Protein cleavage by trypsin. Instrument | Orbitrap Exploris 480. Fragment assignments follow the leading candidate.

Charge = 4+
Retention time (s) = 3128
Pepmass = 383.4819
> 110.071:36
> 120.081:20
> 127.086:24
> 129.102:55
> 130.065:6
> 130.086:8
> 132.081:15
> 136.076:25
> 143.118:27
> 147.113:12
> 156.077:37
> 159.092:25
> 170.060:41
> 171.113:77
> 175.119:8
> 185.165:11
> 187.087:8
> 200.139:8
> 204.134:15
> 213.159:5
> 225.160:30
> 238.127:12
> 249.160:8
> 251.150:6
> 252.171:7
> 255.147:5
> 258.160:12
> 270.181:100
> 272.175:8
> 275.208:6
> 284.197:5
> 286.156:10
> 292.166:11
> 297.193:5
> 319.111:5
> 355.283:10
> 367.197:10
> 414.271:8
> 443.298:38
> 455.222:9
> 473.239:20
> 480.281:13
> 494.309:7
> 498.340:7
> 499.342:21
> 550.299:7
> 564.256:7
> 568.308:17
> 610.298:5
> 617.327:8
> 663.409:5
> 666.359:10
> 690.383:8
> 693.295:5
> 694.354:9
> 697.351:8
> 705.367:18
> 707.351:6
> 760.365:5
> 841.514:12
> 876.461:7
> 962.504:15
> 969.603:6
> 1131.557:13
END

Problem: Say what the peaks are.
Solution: {"y1 +K": 147.113, "y2 +K": 275.208, "y4 +PA": 443.298, "y8": 841.514, "y9 +K": 969.603, "b2 +VW": 286.156, "b7": 876.461, "y1-H2O": 129.102, "y1-NH3": 130.086, "y5-NH3²⁺": 270.181, "a2": 258.160, "internal-PAK": 297.193, "immonium Y": 136.076, "immonium W": 159.092}

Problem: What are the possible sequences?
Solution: VWIYKGEVLPAKK - 99%